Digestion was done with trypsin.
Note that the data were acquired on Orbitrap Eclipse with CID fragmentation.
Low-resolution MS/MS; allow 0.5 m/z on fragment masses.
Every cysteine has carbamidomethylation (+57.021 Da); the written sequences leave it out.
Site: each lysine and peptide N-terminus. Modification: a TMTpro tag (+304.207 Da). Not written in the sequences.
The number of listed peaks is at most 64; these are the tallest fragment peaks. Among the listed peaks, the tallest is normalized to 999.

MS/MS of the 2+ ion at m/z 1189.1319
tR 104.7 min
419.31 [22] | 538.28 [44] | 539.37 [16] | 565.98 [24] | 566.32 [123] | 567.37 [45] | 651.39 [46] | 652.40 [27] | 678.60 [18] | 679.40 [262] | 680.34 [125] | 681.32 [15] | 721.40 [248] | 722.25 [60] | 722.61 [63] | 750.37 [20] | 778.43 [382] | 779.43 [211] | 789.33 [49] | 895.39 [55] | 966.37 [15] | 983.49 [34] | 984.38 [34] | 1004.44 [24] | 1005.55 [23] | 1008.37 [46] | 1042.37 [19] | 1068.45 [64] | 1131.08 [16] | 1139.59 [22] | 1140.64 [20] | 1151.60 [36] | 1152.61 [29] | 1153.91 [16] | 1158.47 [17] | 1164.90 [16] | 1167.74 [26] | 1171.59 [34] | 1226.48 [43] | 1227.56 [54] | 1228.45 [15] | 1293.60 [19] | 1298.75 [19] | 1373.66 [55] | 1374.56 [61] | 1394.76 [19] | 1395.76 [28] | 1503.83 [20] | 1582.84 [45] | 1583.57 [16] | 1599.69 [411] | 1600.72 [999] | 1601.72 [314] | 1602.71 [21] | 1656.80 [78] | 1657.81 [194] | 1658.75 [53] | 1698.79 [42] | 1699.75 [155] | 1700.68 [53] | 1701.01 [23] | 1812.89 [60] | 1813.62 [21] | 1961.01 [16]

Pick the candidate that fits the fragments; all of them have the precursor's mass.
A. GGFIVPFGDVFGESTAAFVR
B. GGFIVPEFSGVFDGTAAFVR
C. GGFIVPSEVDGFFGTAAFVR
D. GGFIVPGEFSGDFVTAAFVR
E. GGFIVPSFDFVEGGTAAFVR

The answer is B.

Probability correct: 99%
Interpreted peaks: b2+ (419.31); a3+ (538.28); b3+ (566.32); b3+ M+1 (567.37); a4+ (651.39); b4+ (679.40); b4+ M+1 (680.34); y7+ (721.40); y7+ M+1 (722.25); a5+ (750.37); b5+ (778.43); b5+ M+1 (779.43); y9+ (983.49); b7+ (1004.44); y11+ (1139.59); b8+ (1151.60); b8+ M+1 (1152.61); y12+ (1226.48); y13+ (1373.66); b11+ (1394.76); y15-NH3+ (1582.84); y15+ (1599.69); b13+ (1656.80); y16+ (1698.79)